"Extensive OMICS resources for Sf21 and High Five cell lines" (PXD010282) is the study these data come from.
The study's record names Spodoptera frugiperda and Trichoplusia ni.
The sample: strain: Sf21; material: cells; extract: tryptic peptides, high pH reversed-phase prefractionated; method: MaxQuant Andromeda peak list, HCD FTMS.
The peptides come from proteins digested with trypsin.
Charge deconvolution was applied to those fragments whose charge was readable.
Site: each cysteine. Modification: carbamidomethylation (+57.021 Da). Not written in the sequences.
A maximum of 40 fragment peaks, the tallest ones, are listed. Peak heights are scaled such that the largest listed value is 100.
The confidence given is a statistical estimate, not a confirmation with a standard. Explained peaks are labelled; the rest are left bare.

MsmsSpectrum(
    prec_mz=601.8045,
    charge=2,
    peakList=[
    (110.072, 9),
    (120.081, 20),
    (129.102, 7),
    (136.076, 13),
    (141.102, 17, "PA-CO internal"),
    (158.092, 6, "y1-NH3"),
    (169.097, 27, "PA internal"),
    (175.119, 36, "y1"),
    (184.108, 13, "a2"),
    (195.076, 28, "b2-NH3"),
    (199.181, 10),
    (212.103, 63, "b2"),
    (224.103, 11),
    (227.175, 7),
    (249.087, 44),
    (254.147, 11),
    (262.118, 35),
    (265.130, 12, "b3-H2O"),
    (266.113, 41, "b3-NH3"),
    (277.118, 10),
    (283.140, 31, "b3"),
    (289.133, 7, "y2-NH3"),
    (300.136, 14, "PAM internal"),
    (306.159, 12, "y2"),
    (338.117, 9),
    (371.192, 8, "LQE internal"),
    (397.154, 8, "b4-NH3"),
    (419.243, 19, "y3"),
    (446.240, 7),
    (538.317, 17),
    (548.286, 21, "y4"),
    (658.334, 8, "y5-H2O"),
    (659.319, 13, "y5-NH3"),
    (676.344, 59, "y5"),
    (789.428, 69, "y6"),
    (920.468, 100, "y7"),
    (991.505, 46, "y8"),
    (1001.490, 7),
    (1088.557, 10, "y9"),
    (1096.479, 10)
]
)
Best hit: NPAMLQELMR (0.99)
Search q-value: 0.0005 | Neutral mass: 1201.594 Da